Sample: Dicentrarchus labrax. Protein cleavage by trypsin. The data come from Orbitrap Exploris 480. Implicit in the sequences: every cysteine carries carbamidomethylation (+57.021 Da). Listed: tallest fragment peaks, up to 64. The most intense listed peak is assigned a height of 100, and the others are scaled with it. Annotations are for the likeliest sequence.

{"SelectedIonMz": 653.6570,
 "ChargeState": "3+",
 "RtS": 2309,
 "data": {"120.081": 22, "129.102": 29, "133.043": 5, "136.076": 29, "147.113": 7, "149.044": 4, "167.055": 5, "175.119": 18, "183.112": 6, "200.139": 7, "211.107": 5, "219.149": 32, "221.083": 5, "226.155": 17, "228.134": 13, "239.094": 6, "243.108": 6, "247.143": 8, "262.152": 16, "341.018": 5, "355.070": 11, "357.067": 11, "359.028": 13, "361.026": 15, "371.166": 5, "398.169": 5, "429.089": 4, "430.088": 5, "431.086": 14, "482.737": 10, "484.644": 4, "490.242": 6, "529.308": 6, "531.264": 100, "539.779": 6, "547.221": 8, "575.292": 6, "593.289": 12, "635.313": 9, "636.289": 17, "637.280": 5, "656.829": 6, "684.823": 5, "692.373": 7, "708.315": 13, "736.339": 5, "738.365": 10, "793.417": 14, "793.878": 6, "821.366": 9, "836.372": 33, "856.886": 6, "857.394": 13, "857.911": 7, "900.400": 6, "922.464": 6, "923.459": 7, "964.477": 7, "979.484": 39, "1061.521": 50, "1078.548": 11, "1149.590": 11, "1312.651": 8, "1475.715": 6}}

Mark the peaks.
147.113 = y1, 529.308 = y4, 692.373 = y5, 793.417 = y6, 922.464 = y7, 979.484 = y8, 490.242 = y8²⁺, 1078.548 = y9, 539.779 = y9²⁺, 1149.590 = y10, 575.292 = y10²⁺, 1312.651 = y11, 656.829 = y11²⁺, 1475.715 = y12, 738.365 = y12²⁺, 228.134 = b2, 129.102 = y1-H2O, 226.155 = y2-H2O, 1061.521 = y9-NH3, 531.264 = y9-NH3²⁺, 793.878 = y13-NH3²⁺, 857.911 = y14-NH3²⁺, 211.107 = b2-NH3, 200.139 = a2, 243.108 = int NQ, 371.166 = int NQQ, 398.169 = int YYA, 136.076 = imm Y

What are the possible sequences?
1. INQQYYAVGETYERPK | 0.99

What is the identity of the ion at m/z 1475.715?
The identity of the m/z 1475.715 peak is y12: the last 12 residues (YYAVGETYERPK), charge 1+.

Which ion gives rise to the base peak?
Ion y9-NH3²⁺ is the peak at m/z 531.264: the last 9 residues (VGETYERPK), charge 2+ after loss of ammonia.